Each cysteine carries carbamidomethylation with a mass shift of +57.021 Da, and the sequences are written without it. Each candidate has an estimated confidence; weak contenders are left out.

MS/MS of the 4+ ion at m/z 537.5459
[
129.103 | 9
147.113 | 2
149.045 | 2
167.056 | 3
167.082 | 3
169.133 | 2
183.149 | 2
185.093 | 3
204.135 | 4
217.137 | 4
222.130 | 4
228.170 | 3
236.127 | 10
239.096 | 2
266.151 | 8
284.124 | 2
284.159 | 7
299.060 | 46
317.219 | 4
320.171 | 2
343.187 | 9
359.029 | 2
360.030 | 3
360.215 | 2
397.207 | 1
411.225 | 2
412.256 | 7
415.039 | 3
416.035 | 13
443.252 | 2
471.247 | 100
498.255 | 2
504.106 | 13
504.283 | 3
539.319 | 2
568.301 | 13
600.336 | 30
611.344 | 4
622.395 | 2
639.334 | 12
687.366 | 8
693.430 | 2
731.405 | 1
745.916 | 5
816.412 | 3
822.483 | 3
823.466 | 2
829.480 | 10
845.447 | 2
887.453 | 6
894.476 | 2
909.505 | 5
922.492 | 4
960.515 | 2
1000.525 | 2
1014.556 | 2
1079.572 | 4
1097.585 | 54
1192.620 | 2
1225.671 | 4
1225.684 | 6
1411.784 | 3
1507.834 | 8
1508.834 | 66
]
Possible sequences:
1) RWQPAPSVKPIAESPGELGK	0.99
Mods: none; Formula: C97H155N27O28; Cleavages seen: 15 of 19; Protein: Polypeptide N-acetylgalactosaminyltransferase (LOC113507745, A0A7E5X012); Organism: Trichoplusia ni; Neutral mass: 2146.154 Da
Peak labels:
147.113,y1
204.135,y2
317.219,y3
600.336,y6
687.366,y7
816.412,y8
887.453,y9
1000.525,y10
1097.585,y11
1225.684,y12
1411.784,y14
1508.834,y15
343.187,b2
471.247,b3
236.127,b3^2
568.301,b4
639.334,b5
320.171,b5^2
922.492,b8
129.103,y1-H2O
1079.572,y11-H2O
745.916,y15-H2O^2
894.476,y18-NH3^2
443.252,a3
611.344,a5
167.082,PS-H2O internal
185.093,PS internal
228.170,VK internal
266.151,PAP internal
284.124,PGE internal
284.159,PSV internal
397.207,PGEL internal
411.225,PIAE internal
412.256,PSVK internal
498.255,PIAES internal
622.395,PSVKPI internal

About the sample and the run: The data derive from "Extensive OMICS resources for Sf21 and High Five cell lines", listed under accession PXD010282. Species listed for the study: Spodoptera frugiperda and Trichoplusia ni. Sample details: strain: High Five; material: cells; extract: tryptic peptides, high pH reversed-phase prefractionated; method: MaxQuant Andromeda peak list, HCD FTMS. Digestion: trypsin. Fragment peaks have been charge-reduced to 1+ wherever their charge could be determined.